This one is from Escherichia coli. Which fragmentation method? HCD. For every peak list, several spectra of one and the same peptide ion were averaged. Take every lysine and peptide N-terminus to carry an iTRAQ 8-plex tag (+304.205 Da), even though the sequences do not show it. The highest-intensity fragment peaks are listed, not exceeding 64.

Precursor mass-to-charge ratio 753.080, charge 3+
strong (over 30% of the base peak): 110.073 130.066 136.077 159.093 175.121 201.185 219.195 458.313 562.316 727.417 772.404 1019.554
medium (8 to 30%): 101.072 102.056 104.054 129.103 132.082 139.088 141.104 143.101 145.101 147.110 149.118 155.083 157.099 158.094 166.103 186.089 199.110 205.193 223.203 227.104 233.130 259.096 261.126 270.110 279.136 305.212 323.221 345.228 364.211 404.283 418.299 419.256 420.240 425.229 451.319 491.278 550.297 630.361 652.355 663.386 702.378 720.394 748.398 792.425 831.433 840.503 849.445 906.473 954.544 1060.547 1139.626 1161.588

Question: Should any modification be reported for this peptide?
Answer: No reportable modification.

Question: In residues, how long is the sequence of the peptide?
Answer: Residue count: 19.

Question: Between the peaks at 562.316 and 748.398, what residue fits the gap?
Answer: The residue mass of tryptophan (W) is 186.079, which matches the gap of 186.082.

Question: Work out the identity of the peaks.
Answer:
175.121 → y1
345.228 → y3
458.313 → y4
630.361 → y6
727.417 → y7
364.211 → y7++
840.503 → y8
954.544 → y9
1139.626 → y11
420.240 → b1
491.278 → b2
562.316 → b3
748.398 → b4
849.445 → b5
1019.554 → b7
158.094 → y1-NH3
831.433 → b5-H2O
720.394 → a4
270.110 → internal PGD
159.093 → immonium W
305.212 → whole tag

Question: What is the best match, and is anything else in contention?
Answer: DAAWTLGVNANLPGDIAVR
Chance of being right: 0.99

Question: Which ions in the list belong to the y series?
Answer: y1, y3, y4, y6, y7, y8, y9 and y11.

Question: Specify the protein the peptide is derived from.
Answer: tRNA pseudouridine synthase A (truA, P07649), residues 80 to 98.

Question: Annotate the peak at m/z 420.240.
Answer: That peak, m/z 420.240, is b1: the first residue (D), charge 1+.